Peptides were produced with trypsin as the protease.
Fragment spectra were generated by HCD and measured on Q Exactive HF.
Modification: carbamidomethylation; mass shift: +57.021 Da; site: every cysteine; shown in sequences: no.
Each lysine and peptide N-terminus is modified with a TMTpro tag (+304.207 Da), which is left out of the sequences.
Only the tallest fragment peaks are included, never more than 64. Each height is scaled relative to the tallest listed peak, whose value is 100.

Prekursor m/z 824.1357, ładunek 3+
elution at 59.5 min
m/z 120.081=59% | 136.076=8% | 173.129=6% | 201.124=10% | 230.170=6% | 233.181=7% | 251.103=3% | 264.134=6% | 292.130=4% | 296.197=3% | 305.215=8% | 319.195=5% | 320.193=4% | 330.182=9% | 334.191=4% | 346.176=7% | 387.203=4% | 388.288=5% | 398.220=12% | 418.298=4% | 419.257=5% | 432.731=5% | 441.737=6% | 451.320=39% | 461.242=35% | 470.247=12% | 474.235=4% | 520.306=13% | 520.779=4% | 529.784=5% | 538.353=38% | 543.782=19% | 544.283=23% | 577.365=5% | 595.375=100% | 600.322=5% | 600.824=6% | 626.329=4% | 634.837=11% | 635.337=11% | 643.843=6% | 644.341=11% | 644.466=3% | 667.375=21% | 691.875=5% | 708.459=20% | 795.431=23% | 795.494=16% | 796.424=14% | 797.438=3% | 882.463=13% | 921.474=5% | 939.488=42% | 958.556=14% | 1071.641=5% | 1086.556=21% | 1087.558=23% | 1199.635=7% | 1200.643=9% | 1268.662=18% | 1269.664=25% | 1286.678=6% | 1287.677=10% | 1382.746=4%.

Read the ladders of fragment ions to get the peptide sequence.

From precursor m/z 824.1357 and charge 3+, the neutral mass comes to 2469.385 Da.

y series, read from the C-terminus, beginning at water plus a proton (19.018):
y1 451.320: +432.302 = K(+304.21)
y2 538.353: +87.033 = S
y3 595.375: +57.022 = G
y4 708.459: +113.084 = L/I
y5 795.494: +87.035 = S
y6 958.556: +163.062 = Y
y7 1071.641: +113.085 = L/I
Subtract the last y ion from the whole peptide (MH+): 1398.75 = an unassigned stretch

The b ladder begins at 1.007 (a proton) and is read from the N-terminus:
b1 419.257: +418.250 = N with the terminal +304.21
b2 520.306: +101.049 = T
b3 667.375: +147.069 = F
b4 795.431: +128.056 = Q
b5 882.463: +87.032 = S
b6 939.488: +57.025 = G
b7 1086.556: +147.068 = F
b8 1199.635: +113.079 = L/I
b9 1286.678: +87.043 = S

b 1286.678 plus y 1071.641 differs from the neutral mass plus two protons by 113.08 = L/I

For the matched peptide, NTFQSGFLSILYSIGSK, the calculated mass is 2469.376 Da. These steps cannot tell L from I.

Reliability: very high, 99%
Peak annotations:
- 451.320: y1
- 538.353: y2
- 595.375: y3
- 708.459: y4
- 795.494: y5
- 958.556: y6
- 1071.641: y7
- 419.257: b1
- 520.306: b2
- 667.375: b3
- 795.431: b4
- 882.463: b5
- 939.488: b6
- 1086.556: b7
- 1199.635: b8
- 1286.678: b9
- 577.365: y3-H2O
- 921.474: b6-H2O
- 1268.662: b9-H2O
- 173.129: internal LS-CO
- 201.124: internal LS
- 251.103: internal YS
- 292.130: internal SGF
- 120.081: Imm-F
- 136.076: Imm-Y
- 305.215: cleaved tag
- 1087.558: b7 iso1
- 1200.643: b8 iso1
- 1269.664: b9-H2O iso1